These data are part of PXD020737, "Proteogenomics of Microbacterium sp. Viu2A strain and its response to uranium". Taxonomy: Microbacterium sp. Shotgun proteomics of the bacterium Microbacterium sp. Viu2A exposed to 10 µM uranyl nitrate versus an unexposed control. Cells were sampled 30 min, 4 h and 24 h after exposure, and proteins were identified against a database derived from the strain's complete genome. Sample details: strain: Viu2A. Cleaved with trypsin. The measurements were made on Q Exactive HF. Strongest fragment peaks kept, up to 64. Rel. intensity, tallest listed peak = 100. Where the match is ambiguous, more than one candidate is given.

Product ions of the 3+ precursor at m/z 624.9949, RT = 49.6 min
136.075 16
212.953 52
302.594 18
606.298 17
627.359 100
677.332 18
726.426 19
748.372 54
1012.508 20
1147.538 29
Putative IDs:
1. ARGYSAAAINGDVPQVQR 0.90
PTMs: none
Chemical formula: C79H129N27O26
Mass error: +1.4 ppm
Explained intensity: 80%
Cleavages seen: 6 of 17
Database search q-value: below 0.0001
Annotation: imm. Y 136.075, b6 606.298, y5 627.359, b7 677.332, y6 726.426, b8 748.372, y9 1012.508, b12 1147.538